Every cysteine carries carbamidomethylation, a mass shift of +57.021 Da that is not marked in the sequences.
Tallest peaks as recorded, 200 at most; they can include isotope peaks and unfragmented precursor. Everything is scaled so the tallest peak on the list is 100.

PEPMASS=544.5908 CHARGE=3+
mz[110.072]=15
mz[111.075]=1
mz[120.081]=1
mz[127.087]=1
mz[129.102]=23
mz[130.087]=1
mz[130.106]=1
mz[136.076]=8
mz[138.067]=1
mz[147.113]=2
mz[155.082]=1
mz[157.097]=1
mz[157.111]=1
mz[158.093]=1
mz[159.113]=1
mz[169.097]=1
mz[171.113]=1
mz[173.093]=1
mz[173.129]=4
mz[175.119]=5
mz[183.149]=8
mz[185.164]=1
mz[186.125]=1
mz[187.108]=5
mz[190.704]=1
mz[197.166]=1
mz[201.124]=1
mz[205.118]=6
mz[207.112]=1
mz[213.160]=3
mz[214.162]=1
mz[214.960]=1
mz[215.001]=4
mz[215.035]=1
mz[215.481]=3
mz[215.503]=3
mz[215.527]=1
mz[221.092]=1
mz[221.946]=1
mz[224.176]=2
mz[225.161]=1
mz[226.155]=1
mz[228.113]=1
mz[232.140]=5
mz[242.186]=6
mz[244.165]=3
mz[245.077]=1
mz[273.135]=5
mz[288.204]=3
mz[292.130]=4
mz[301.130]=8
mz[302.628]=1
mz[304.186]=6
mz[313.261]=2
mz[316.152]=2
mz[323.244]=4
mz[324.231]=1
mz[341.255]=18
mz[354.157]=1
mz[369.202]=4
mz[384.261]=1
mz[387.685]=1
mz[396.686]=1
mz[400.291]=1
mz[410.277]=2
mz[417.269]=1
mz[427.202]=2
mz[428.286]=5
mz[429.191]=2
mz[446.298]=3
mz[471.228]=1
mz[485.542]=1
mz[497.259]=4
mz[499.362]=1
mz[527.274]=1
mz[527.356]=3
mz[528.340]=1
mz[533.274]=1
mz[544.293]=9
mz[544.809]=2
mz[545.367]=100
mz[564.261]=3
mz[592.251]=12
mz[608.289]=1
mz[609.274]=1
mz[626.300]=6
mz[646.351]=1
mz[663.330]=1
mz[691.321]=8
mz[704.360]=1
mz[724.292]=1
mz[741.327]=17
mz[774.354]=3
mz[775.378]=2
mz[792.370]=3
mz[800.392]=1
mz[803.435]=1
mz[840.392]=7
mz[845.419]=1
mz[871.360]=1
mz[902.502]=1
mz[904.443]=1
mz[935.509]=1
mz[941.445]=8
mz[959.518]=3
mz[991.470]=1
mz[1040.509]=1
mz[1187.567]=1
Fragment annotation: 110.07 -> immonium H, 111.08 -> immonium H iso1, 136.08 -> immonium Y, 158.09 -> y1-NH3+, 173.13 -> int(VT-CO), 175.12 -> y1+, 201.12 -> int(VT), 221.09 -> int(GY), 232.14 -> y2+, 245.08 -> int(DE), 273.14 -> a2+, 292.13 -> int(YAG), 301.13 -> b2+, 316.15 -> int(TVD), 354.16 -> b3-H2O+, 369.20 -> y3+, 387.69 -> b7-H2O++, 396.69 -> b7++, 429.19 -> b4+, 471.23 -> y8++, 497.26 -> y4+, 592.25 -> b5+, 608.29 -> y5-H2O+, 609.27 -> y5-NH3+, 626.30 -> y5+, 663.33 -> a6+, 691.32 -> b6+, 724.29 -> y6-NH3+, 741.33 -> y6+, 774.35 -> b7-H2O+, 792.37 -> b7+, 840.39 -> y7+, 941.45 -> y8+, 1040.51 -> y9+
What it could be:
1. HYAGYVTVDEQHGR | 99%
Monoisotopic mass: 1630.7488 Da; Precursor mass error: +1.1 ppm; Intensity explained: 34%; Bonds covered: 11 of 13; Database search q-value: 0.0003; Protein: Carboxypeptidase (LOC100843718, I1ITB7); Precursor neutral mass: 1630.751 Da

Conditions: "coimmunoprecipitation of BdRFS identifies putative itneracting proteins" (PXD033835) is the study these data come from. The biological material was derived from Brachypodium distachyon. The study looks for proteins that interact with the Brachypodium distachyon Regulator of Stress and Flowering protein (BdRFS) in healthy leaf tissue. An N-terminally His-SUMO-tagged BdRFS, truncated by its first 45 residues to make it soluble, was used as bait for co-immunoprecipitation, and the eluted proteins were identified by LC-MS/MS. Recorded for this sample: material: leaf; health: healthy; extract: co-immunoprecipitation eluate, in-gel trypsin digest. Digestion of the proteins employed trypsin. The peptides were measured on Q Exactive HF. Fragment peaks have been charge-reduced to 1+ wherever their charge could be determined.